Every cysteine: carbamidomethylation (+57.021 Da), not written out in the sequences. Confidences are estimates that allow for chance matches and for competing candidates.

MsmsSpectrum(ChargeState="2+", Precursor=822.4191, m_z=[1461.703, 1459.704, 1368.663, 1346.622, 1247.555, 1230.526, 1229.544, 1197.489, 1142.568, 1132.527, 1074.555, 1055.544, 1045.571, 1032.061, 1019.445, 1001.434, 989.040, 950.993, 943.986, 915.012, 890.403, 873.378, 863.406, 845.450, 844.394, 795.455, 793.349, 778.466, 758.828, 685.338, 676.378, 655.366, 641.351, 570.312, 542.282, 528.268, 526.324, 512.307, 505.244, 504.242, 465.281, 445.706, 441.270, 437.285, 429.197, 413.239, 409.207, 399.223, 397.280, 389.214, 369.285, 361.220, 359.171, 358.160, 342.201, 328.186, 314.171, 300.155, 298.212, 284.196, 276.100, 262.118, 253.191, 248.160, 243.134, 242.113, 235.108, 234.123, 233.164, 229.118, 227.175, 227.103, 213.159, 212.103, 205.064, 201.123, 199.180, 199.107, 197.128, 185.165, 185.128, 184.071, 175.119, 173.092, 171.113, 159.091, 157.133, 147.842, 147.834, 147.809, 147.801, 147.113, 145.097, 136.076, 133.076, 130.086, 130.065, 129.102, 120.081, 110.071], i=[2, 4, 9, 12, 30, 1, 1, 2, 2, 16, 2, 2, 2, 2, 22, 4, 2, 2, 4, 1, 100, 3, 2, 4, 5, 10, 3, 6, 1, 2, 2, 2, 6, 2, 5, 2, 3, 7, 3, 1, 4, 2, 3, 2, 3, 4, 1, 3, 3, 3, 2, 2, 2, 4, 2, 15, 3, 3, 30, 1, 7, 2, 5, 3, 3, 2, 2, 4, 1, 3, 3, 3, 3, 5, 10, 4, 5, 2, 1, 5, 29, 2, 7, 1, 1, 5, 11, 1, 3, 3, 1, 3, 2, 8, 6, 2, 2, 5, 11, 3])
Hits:
1. AILVDLEPGTMDS(fo)VR - strong
Calculated mass: 1642.8236 Da; Precursor error: +0.0 ppm; Backbone bonds with an ion: 10 of 14; Order not shown by the fragments: A1-I2, G9-M11, S13-V14
Ion assignments:
- 157.133: a2
- 175.119: y1
- 185.128: b2
- 185.165: internal-LV-28
- 199.107: internal-EP-28
- 199.180: internal-IL-28
- 201.123: internal-DL-28
- 213.159: internal-LV
- 227.103: internal-EP
- 227.175: internal-IL
- 229.118: internal-DL
- 243.134: internal-LE
- 298.212: b3
- 328.186: internal-LVD
- 358.160: internal-DLE
- 369.285: a4
- 389.214: y3
- 397.280: b4
- 441.270: internal-ILVD
- 445.706: y8^2
- 504.242: y4
- 512.307: b5
- 793.349: y7
- 873.378: y8-17
- 890.403: y8
- 1001.434: y9-18
- 1019.445: y9
- 1132.527: y10
- 1229.544: y11-18
- 1230.526: y11-17
- 1247.555: y11
- 1346.622: y12
- 1459.704: y13

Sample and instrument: Organism of origin: Homo sapiens. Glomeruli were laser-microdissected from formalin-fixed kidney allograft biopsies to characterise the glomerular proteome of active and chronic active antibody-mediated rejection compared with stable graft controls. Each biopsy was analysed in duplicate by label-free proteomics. Sample details: material: laser-microdissected glomeruli from FFPE kidney allograft biopsy. Peptides were produced with trypsin as the protease. Acquisition was done on Orbitrap Fusion Lumos.